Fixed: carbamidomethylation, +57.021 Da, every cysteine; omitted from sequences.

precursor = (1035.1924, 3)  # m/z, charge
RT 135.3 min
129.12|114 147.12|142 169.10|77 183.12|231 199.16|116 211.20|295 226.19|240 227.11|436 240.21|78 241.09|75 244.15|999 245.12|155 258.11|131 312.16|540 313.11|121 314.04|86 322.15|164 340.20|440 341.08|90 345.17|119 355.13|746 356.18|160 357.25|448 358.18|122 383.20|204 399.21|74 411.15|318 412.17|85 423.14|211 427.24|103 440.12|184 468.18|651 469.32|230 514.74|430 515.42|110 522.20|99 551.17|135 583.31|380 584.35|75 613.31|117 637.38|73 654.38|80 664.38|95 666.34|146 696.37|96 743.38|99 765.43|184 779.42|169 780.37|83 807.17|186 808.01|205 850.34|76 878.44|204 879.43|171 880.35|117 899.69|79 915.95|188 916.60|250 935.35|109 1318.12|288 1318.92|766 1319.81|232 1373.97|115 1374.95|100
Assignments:
- 129.12: y1-H2O+
- 147.12: y1+
- 183.12: a2+
- 211.20: b2+
- 226.19: y2-H2O+
- 227.11: y2-NH3+
- 244.15: y2+
- 312.16: a3+
- 322.15: b3-H2O+
- 340.20: b3+
- 357.25: y3+
- 358.18: y3+ isotope
- 468.18: b4+
- 469.32: b4+ isotope
- 583.31: y5+
- 584.35: y5+ isotope
- 654.38: y11++
- 664.38: b6+
- 696.37: y6+
- 779.42: b7+
- 780.37: b7+ isotope
- 807.17: y14++
- 850.34: a8+
- 878.44: b8+
- 1318.12: y24++
- 1373.97: b25++ or y25-NH3++
Candidate: LPEQPVDVPSEIADSSMTRPQELPELPK via the M+1 peak
P(correct): 85%
Lower-ranked matches: other (15%)
Modified residues: none
Molecular formula: C135H220N34O47S
Calculated mass: 3101.5591 Da
Bond coverage: 13 of 27
Neutral mass: 3102.555 Da (M+1 peak)
Residues whose order the peaks leave open: L1-P2, P5-V6, P9-D14, S15-M17, T18-E22, P24-E25

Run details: Peptides were produced with trypsin as the protease. Fragmentation mode: HCD. The fragment scans are low resolution (about ±0.5 m/z).